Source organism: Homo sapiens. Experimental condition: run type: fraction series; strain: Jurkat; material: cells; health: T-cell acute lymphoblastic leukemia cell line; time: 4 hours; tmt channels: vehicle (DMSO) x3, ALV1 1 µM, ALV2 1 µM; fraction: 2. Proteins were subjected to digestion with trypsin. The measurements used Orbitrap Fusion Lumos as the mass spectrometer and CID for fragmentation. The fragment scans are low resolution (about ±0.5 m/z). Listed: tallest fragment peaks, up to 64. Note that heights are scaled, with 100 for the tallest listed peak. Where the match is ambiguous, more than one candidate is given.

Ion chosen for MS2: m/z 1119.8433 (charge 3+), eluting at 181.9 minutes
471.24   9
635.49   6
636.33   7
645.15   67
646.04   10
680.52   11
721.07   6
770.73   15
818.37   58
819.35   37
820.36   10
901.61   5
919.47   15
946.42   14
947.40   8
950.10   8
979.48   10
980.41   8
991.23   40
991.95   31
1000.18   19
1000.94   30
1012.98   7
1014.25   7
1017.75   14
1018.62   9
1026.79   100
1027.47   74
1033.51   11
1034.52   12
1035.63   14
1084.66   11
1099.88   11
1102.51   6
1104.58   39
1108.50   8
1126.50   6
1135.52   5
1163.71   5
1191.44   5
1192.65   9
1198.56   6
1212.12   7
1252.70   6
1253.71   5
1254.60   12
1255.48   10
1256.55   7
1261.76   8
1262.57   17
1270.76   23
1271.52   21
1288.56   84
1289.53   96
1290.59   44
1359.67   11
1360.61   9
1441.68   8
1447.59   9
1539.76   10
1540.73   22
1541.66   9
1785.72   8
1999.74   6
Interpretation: [TMT6plex]-EQQC[Carbamidomethyl]GFFQWVDENTAPGTSGAPSWTGDR
Assignment confidence: 0.90
Alternative assignments: none close
Matched intensity: 48% | Backbone bonds with an ion: 11 of 27 | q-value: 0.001 | Species: Homo sapiens | Residues whose order the peaks leave open: E1-F6, D11-T14, G17-T18, G20-A21, P22-R28
Peak assignments: {"818.37": "y7", "946.42": "y9", "1033.51": "y10", "1191.44": "y12", "1288.56": "y13", "645.15": "y13²⁺", "1359.67": "y14", "680.52": "y14²⁺", "979.48": "b6", "1126.50": "b7", "1254.60": "b8", "721.07": "b9²⁺", "1539.76": "b10", "1000.18": "b14²⁺", "1035.63": "b15²⁺", "1270.76": "b21²⁺", "1108.50": "b7-H2O", "991.23": "b14-H2O²⁺", "1026.79": "b15-H2O²⁺", "1261.76": "b21-H2O²⁺", "819.35": "y7 isotope", "947.40": "y9 isotope", "1255.48": "b8 isotope", "1360.61": "y14 isotope"}